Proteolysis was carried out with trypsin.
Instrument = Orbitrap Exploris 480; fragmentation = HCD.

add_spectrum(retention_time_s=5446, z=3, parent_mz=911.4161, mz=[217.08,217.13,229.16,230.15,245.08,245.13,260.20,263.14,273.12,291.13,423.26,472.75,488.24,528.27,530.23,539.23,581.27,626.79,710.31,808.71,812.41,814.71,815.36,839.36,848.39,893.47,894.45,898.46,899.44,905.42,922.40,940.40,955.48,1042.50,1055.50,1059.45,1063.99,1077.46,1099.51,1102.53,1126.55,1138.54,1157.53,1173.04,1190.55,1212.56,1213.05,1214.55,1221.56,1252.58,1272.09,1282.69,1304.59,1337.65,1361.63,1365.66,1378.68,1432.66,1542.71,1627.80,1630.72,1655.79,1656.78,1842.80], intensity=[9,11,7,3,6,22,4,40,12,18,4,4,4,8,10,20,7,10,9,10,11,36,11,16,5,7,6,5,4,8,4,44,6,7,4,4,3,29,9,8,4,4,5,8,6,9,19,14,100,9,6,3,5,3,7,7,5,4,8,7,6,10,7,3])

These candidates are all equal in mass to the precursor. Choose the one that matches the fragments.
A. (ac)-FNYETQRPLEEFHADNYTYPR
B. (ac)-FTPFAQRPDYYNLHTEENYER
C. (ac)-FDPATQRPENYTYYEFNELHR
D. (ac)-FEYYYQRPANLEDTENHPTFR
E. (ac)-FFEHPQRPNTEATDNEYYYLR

Select B ((ac)-FTPFAQRPDYYNLHTEENYER). b and y ions matched in the spectrum: 1 for A, 19 for B, 4 for C, 1 for D and 1 for E.

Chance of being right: 85%
Peak annotations: y4 (581.27); y5 +E (710.31); y6 +E (839.36); y7 +T (940.40); y8 +H (1077.46); y8++ (539.23); y9 +L (1190.55); y10 +N (1304.59); y12 +YY (1630.72); y14 +PD (1842.80); y16++ +QR (1063.99); y17++ +A (1099.51); y18++ +F (1173.04); y19++ +P (1221.56); y19+++ (814.71); y20++ +T (1272.09); y20+++ (848.39); b2 +(ac)-FT (291.13); b9 (1102.53); b12 +YYN (1542.71); b13 +L (1655.79); y7-H2O (922.40); y8-H2O (1059.45); y8-H2O++ (530.23); y19-H2O++ (1212.56); y19-NH3++ (1213.05); b2-H2O (273.12); a2 (263.14); a13 (1627.80); precursor-H2O+++ (905.42); PF-CO internal (217.13); PF internal (245.13)